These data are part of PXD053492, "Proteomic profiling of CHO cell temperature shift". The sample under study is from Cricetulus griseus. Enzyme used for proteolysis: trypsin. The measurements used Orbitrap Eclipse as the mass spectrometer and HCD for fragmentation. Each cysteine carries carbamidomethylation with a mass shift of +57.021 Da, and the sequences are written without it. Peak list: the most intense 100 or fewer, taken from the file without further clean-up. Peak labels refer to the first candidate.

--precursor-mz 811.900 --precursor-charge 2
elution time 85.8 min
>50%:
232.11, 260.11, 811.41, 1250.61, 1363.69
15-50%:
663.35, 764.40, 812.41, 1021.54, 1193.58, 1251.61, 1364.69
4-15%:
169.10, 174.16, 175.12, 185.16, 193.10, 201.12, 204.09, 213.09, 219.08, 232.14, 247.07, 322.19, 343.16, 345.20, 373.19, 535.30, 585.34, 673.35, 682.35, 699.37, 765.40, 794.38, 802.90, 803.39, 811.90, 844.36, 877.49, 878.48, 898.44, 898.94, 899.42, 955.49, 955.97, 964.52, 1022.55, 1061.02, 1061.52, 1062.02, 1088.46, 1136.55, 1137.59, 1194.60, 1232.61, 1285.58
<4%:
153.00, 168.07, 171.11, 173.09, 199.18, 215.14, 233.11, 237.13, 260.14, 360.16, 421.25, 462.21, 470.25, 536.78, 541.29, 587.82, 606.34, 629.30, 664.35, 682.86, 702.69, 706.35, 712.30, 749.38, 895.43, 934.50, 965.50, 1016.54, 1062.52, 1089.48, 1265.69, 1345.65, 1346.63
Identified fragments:
175.12 y1 +R
322.19 y2 +F
421.25 y3 +V
535.30 y4 +N
606.34 y5 +A
663.35 y6 +G
764.40 y7 +T
877.49 y8 +L
964.52 y9 +S
1021.54 y10 +G
1136.55 y11 +D
1193.58 y12 +G
1250.61 y13 +G
1363.69 y14 +I
682.35 y14++
260.11 b2 +CV
373.19 b3 +I
1232.61 y13-H2O
673.35 y14-H2O++
232.11 a2
345.20 a3
802.90 precursor-H2O++
803.39 precursor-NH3++
811.90 precursor++
171.11 internal-IG
201.12 internal-SL
215.14 internal-LT
343.16 internal-IGGD
233.11 a2 iso1
664.35 y6 iso1
682.86 y14++ iso1
765.40 y7 iso1
878.48 y8 iso1
1022.55 y10 iso1
1251.61 y13 iso1
1364.69 y14 iso1
Peptide candidates: {"CVIGGDGSLTGANVFR": "99%"}
Molecular formula: C68H111N21O23S
Monoisotopic mass: 1621.7882 Da
Share of listed intensity explained: 66%
Peptide ends: one end was not made by the enzyme
Order not fixed by the main ion series: C1-V2